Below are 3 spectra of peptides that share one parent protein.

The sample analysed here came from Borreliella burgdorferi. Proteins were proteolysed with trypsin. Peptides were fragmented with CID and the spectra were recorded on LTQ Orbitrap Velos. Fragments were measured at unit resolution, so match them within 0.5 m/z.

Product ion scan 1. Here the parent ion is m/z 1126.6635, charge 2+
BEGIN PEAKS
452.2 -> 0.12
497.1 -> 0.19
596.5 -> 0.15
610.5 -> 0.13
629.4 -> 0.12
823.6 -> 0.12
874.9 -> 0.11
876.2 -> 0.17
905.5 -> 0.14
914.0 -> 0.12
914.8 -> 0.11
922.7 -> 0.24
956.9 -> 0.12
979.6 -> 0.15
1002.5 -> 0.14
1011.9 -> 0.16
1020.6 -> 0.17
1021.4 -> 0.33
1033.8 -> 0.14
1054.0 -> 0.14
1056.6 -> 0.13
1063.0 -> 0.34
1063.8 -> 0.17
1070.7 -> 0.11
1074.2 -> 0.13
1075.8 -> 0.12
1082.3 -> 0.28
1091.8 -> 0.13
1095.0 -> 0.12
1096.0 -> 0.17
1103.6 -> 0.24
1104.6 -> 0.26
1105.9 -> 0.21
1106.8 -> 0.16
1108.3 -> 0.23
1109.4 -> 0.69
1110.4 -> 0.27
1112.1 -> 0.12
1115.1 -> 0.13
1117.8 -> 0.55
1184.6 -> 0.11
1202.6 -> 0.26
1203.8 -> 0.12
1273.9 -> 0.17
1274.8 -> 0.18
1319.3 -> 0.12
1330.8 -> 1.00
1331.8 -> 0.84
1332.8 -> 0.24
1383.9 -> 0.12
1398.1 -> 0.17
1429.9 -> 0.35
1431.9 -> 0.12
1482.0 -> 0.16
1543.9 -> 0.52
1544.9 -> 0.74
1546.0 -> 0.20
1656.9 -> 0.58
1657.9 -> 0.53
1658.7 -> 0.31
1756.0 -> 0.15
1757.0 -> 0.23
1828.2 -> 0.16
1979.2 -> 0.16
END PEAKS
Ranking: {"LVGGVAVINVGAVTEVELKEKK": "99%"}
Peaks accounted for:
596.5 b7+
823.6 b9+
905.5 b10-NH3+
914.0 y17++
922.7 b10+
979.6 b11+
1002.5 y8+
1020.6 y20++
1103.6 y9+
1117.8 prec-H2O++
1184.6 y10-H2O+
1202.6 y10+
1203.8 y10+ M+1
1330.8 y12+
1331.8 y12+ M+1
1429.9 y13+
1543.9 y14+
1656.9 y15+
1657.9 y15+ M+1
1756.0 y16+

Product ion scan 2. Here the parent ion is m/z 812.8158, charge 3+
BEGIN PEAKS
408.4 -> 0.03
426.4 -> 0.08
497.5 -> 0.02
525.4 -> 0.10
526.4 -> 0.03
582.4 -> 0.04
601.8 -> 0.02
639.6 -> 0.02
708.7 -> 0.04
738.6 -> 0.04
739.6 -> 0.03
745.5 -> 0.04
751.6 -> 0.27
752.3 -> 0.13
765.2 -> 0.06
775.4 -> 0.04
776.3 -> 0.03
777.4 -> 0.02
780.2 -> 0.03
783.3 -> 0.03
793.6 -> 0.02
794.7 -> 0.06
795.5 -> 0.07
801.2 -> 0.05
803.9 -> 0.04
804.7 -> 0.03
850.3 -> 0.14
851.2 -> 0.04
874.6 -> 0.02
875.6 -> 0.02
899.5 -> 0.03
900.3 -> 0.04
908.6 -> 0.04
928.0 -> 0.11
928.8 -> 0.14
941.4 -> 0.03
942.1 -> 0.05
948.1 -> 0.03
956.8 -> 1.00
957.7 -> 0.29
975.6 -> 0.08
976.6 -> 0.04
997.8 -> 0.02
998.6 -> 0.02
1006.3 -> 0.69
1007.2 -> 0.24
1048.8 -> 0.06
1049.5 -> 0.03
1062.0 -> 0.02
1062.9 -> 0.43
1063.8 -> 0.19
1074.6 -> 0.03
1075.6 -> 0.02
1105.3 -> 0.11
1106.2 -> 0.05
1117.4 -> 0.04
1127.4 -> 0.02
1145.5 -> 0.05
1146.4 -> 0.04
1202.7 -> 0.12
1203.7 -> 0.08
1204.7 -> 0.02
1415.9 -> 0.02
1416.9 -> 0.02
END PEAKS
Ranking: {"LAKLVGGVAVINVGAVTEVELKEK": "99%"}
Peaks accounted for:
426.4 b4+
525.4 b5+
526.4 b5+ M+1
582.4 b6+
601.8 y11++
738.6 b8+
745.5 y6+
751.6 y22+++
850.3 y16++
874.6 y7+
899.5 y17++
908.6 b10+
928.0 y18++
956.8 y19++
975.6 y8+
976.6 y8+ M+1
1006.3 y20++
1062.9 y21++
1074.6 y9+
1075.6 y9+ M+1
1202.7 y11+
1203.7 y11+ M+1
1415.9 y13+
1416.9 y13+ M+1

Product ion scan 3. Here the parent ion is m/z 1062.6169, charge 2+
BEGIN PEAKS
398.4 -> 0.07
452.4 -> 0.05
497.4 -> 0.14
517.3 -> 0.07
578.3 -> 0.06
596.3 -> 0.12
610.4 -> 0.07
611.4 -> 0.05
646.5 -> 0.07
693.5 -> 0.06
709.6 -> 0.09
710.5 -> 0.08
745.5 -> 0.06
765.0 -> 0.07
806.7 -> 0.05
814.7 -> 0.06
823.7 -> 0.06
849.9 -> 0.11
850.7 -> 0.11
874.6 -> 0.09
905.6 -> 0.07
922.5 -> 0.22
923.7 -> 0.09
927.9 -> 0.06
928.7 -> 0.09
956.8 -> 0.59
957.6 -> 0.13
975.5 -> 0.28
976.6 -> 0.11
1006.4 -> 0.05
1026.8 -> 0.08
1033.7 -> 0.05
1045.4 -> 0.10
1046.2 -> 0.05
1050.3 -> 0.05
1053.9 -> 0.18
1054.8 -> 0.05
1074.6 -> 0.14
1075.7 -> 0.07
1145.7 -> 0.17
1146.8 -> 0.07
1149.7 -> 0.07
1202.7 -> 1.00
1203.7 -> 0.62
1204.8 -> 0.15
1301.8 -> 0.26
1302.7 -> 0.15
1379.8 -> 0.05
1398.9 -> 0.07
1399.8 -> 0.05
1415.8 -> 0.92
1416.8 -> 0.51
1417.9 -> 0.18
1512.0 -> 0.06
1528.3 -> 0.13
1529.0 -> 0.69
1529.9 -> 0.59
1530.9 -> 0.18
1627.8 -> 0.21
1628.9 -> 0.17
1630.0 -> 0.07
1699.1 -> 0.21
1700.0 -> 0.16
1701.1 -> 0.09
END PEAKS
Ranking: {"LVGGVAVINVGAVTEVELKEK": "99%"}
Peaks accounted for:
398.4 a5+
497.4 b6+
517.3 y4+
578.3 b7-H2O+
596.3 b7+
646.5 y5+
709.6 b8+
745.5 y6+
765.0 y14++
814.7 y15++
823.7 b9+
849.9 y16++
874.6 y7+
905.6 b10-NH3+
922.5 b10+
923.7 b10+ M+1
956.8 y19++
975.5 y8+
976.6 y8+ M+1
1006.4 y20++
1033.7 b12-NH3+
1053.9 prec-H2O++
1074.6 y9+
1075.7 y9+ M+1
1145.7 y10+
1146.8 y10+ M+1
1149.7 b13+
1202.7 y11+
1203.7 y11+ M+1
1301.8 y12+
1302.7 y12+ M+1
1379.8 b15+
1398.9 y13-NH3+
1399.8 y13-NH3+ M+1
1415.8 y13+
1416.8 y13+ M+1
1529.0 y14+
1529.9 y14+ M+1
1627.8 y15+
1628.9 y15+ M+1
1699.1 y16+
1700.0 y16+ M+1

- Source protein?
  Chaperonin GroEL (groEL, P0C923).

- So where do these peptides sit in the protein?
  LAKLVGGVAVINVGAVTEVELKEK (367-390), LVGGVAVINVGAVTEVELKEK (370-390), LVGGVAVINVGAVTEVELKEKK (370-391).

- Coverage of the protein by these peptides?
  Sequence coverage: 25/545 residues, 5%.